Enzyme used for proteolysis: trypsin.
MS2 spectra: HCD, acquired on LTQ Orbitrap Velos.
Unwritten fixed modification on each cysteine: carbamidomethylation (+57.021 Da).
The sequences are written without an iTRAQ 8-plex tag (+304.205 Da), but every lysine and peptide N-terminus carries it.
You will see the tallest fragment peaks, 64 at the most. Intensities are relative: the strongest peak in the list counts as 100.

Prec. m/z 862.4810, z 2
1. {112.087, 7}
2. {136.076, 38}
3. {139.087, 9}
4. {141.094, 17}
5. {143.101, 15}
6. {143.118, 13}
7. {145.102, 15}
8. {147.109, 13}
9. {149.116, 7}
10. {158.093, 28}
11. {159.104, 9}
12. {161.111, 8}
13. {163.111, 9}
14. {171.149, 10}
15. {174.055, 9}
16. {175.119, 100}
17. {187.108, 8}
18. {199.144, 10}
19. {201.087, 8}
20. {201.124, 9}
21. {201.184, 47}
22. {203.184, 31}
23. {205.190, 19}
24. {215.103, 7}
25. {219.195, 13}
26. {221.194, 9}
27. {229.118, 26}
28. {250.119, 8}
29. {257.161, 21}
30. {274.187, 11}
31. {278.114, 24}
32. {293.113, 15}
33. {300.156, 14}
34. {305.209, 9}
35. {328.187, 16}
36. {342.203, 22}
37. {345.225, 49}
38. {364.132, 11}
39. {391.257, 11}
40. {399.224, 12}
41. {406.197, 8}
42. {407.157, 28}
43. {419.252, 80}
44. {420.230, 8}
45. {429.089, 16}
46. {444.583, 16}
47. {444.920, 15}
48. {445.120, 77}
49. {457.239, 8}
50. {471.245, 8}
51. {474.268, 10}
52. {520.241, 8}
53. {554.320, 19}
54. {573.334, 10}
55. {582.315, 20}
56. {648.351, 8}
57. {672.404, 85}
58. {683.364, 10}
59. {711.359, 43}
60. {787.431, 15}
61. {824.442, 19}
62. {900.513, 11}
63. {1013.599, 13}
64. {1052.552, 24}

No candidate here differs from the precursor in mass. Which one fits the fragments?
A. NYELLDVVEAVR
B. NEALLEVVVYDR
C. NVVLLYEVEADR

It is A, NYELLDVVEAVR.

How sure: secure
Fragment annotation: 112.087 R-NH3 immonium, 136.076 Y immonium, 158.093 y1-NH3+, 171.149 internal VV-CO, 175.119 y1+, 187.108 internal DV-CO, 199.144 internal VV, 201.087 internal EA, 201.124 internal LD-CO, 215.103 internal DV, 229.118 internal LD, 257.161 y2-NH3+, 274.187 y2+, 293.113 internal YE, 300.156 internal VEA, 305.209 whole tag, 328.187 internal LDV, 342.203 internal LLD, 345.225 y3+, 391.257 a1+, 399.224 internal VVEA, 406.197 internal YEL, 419.252 b1+, 457.239 y4-NH3+, 471.245 internal ELLD, 474.268 y4+, 554.320 a2+, 573.334 y5+, 582.315 b2+, 672.404 y6+, 683.364 a3+, 711.359 b3+, 787.431 y7+, 824.442 b4+, 900.513 y8+, 1013.599 y9+, 1052.552 b6+